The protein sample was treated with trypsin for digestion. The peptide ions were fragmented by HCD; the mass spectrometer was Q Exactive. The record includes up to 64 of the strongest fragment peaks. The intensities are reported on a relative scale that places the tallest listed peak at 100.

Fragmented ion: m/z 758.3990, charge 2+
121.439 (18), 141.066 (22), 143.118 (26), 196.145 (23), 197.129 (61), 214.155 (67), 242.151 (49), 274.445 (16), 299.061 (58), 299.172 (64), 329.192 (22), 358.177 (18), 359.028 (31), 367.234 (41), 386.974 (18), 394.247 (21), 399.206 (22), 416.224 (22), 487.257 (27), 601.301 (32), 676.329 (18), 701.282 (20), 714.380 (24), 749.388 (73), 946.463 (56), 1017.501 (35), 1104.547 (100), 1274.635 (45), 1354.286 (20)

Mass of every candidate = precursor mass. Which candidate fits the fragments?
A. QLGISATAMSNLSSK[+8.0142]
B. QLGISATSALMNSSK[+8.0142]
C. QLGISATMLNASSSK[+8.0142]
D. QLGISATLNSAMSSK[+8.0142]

C, which is QLGISATMLNASSSK[+8.0142]. Series b and y, matched ions: 7 for A, 7 for B, 11 for C and 7 for D.

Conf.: 0.99
What each peak is: a2 214.155 | b2 242.151 | b3 299.172 | y3 329.192 | b4-H2O 394.247 | y4 416.224 | y5 487.257 | y6 601.301 | y7 714.380 | precursor-H2O²⁺ 749.388 | y9 946.463 | y10 1017.501 | y11 1104.547 | b13 1274.635